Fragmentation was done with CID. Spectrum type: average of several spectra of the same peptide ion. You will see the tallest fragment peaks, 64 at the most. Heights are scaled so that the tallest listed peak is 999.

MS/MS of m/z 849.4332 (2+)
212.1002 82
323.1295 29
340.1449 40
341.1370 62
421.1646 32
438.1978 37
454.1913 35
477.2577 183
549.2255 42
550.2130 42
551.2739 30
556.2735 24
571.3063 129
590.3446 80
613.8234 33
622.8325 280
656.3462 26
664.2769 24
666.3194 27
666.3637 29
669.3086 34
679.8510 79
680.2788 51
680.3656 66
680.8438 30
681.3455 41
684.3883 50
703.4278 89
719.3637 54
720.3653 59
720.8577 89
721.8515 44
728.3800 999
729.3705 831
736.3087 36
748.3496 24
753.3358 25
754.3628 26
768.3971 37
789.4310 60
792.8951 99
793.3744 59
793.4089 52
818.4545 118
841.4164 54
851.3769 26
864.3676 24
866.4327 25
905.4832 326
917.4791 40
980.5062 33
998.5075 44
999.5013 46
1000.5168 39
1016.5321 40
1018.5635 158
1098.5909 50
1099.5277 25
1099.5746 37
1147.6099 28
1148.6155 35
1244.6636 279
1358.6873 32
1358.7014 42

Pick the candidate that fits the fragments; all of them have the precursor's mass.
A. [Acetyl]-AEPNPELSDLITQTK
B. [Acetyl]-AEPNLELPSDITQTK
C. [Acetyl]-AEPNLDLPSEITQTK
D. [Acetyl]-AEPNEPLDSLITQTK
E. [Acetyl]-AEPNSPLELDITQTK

A, sequence [Acetyl]-AEPNPELSDLITQTK. Matched b and y ions: 17 for A, 10 for B, 11 for C, 15 for D and 11 for E.

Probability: 99%
Peak assignments: 477.26 (y4) | 590.34 (y5) | 703.43 (y6) | 818.45 (y7) | 905.48 (y8) | 1018.56 (y9) | 1147.61 (y10) | 1244.66 (y11) | 622.83 (y11^2) | 1358.70 (y12) | 679.85 (y12^2) | 728.38 (y13^2) | 792.90 (y14^2) | 340.14 (b3) | 454.19 (b4) | 680.28 (b6) | 793.37 (b7) | 613.82 (y11-H2O^2) | 719.36 (y13-H2O^2) | 212.10 (int PN) | 323.13 (int EPN-H2O) | 341.14 (int EPN) | 438.20 (int EPNP) | 551.27 (int PNPEL) | 793.41 (y14^2 iso1) | 1148.62 (y10 iso1)